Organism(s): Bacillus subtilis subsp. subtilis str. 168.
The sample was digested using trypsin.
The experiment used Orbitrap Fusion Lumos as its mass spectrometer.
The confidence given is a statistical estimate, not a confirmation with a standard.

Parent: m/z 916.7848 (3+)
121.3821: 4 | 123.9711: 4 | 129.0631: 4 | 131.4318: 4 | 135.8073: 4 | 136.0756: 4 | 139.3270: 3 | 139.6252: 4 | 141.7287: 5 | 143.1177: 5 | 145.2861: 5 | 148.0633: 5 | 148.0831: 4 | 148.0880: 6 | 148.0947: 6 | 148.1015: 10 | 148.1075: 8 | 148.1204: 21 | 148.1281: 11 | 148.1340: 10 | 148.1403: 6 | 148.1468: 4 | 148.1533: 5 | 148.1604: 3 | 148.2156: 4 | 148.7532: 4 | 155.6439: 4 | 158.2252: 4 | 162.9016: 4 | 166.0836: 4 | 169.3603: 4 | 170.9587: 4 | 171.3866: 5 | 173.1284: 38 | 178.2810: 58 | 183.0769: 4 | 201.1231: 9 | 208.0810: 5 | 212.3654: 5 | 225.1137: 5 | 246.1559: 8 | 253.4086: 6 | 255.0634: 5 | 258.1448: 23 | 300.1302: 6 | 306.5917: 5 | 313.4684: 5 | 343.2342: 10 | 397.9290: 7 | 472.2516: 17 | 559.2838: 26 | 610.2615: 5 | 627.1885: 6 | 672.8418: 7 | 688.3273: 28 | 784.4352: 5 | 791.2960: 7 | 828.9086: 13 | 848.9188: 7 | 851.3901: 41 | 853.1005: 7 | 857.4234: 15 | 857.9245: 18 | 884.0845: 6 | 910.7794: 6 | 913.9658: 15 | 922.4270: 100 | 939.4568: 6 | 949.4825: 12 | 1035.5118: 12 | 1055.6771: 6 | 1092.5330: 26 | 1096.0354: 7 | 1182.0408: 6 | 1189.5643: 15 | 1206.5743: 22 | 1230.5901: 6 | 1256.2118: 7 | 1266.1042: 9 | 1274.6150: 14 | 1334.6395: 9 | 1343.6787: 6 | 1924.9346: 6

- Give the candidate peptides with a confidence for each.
  1. SIGLGAM[Oxidation]NLHGYLAQNGIAYESPEAR [99%]

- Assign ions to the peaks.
  immonium Y = 136.0756; a2 = 173.1284; b2 = 201.1231; y2 = 246.1559; b3 = 258.1448; int. QNG = 300.1302; y4 = 472.2516; y5 = 559.2838; y6 = 688.3273; b16++ = 828.9086; y7 = 851.3901; b17++ = 857.4234; b17++ 13C = 857.9245; precursor-H2O+++ = 910.7794; b18++ = 913.9658; y8 = 922.4270; b19++ = 949.4825; y9 = 1035.5118; y10 = 1092.5330; y22++ = 1189.5643; y11 = 1206.5743; b12 = 1230.5901; y24-NH3++ = 1266.1042; y24++ = 1274.6150; y12 = 1334.6395; b13 = 1343.6787

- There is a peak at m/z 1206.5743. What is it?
  m/z 1206.5743 is assigned as y11, that is, the last 11 residues (NGIAYESPEAR), charge 1+.

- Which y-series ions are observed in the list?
  y2, y4, y5, y6, y7, y8, y9, y10, y11, y12, y22 and y24.